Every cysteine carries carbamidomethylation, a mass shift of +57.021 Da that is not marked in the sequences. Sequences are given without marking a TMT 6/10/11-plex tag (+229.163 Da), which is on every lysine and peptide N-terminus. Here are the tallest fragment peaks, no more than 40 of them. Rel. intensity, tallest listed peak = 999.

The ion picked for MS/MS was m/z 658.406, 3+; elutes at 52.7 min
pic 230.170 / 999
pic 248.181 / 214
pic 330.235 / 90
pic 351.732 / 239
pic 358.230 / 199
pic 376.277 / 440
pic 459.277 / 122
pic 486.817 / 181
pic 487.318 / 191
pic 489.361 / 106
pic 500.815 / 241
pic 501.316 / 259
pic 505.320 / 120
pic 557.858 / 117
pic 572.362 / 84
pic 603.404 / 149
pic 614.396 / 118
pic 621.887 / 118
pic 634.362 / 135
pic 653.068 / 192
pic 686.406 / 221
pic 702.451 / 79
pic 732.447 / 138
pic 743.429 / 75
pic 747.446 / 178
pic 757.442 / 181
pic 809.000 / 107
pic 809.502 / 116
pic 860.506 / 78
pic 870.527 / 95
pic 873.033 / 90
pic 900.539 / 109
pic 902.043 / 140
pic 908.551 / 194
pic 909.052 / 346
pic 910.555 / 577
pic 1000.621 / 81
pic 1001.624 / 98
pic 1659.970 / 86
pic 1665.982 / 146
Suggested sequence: KDLGQLQENLK
How sure: secure
Modifications: only the fixed ones
Matched intensity: 39%
Bond coverage: 7 of 10
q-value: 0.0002
Residues whose order the peaks leave open: K1-D2, L3-Q5
Peak assignments:
whole tag 230.170
y1 376.277
b5(2+) M+1 501.316
b5(2+) 500.815
b2(2+) 351.732
y3 603.404
y4 732.447
y2 489.361
b5 M+1 1001.624
b5 1000.621
b2 702.451
y5 860.506

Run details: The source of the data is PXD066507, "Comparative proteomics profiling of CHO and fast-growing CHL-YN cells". organism=Cricetulus griseus. Recorded for this sample: tmt channels: CHO-K1-IgG cells, CHL-YN-IgG cells, lung tissue (triplicates); fraction: 12. Peptides were produced with trypsin as the protease. Fragmentation was carried out by HCD, with Orbitrap Fusion Lumos as the instrument.